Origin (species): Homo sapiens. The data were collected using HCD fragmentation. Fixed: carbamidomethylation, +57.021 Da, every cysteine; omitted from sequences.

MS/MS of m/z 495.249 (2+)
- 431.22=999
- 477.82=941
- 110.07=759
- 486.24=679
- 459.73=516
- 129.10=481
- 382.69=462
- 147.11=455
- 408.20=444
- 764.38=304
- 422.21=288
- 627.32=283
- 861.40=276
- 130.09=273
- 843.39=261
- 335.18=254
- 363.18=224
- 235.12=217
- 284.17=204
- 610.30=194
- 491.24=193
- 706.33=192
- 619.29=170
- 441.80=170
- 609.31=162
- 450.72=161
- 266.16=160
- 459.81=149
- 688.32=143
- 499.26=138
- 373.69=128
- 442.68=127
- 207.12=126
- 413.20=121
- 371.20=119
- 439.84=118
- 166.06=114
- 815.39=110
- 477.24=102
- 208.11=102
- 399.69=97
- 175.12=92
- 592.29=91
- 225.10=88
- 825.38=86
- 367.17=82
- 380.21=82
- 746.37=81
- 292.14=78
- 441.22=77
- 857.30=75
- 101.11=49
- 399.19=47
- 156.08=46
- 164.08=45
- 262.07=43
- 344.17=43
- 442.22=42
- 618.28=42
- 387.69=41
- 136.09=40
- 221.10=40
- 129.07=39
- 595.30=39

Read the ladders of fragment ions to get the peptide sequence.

Precursor: m/z 495.249; charge: 2+; neutral mass: 988.483 Da.

The y ions, taken from the C-terminus, build up from water plus a proton (19.018):
y1 147.11: +128.09 = K
y2 284.17: +137.06 = H
y3 371.20: +87.03 = S
y4 499.26: +128.06 = Q
y5 627.32: +128.06 = Q
y6 764.38: +137.06 = H
Delta (MH+ - last y): 225.11 = possibly P + Q

From a start of one proton (1.007), the b ions read from the N-terminal end:
b(n) 129.07: +128.06 = possibly Q, or A + G
b(n) 363.18: +234.11 = possibly A + Y, or F + S, or H + P
b(n) 491.24: +128.06 = Q
b(n) 619.29: +128.05 = Q
b(n) 706.33: +87.04 = S
b(n) 843.39: +137.06 = H
Last b ion to MH+ minus water: 128.09 = K

Across the two ladders, b 129.07 to the complement of y 764.38: 97.05 = P

These singly charged ions give only part of the sequence: [128.06 Da]PHQQSHK.

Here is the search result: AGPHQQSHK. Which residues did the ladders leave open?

128.06: AG, 128.059 by calculation
Whole peptide: calculated 988.484 Da, measured 988.483.

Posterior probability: 99%
Interpreted peaks: 101.11 -> imm(K) | 110.07 -> imm(H) | 129.07 -> b_2 | 129.10 -> y_1-H2O | 130.09 -> y_1-NH3 | 147.11 -> y_1 | 207.12 -> internal PH-CO | 208.11 -> b_3-H2O | 225.10 -> internal SH | 235.12 -> internal PH | 266.16 -> y_2-H2O | 284.17 -> y_2 | 292.14 -> internal GPH | 335.18 -> a_4 | 363.18 -> b_4 | 371.20 -> y_3 | 373.69 -> y_6-H2O^2+ | 382.69 -> y_6^2+ | 431.22 -> y_7^2+ | 450.72 -> y_8-H2O^2+ | 459.73 -> y_8^2+ | 486.24 -> prec-H2O^2+ | 491.24 -> b_5 | 499.26 -> y_4 | 609.31 -> y_5-H2O | 610.30 -> y_5-NH3 | 619.29 -> b_6 | 627.32 -> y_5 | 688.32 -> b_7-H2O | 706.33 -> b_7 | 746.37 -> y_6-H2O | 764.38 -> y_6 | 815.39 -> a_8 | 825.38 -> b_8-H2O | 843.39 -> b_8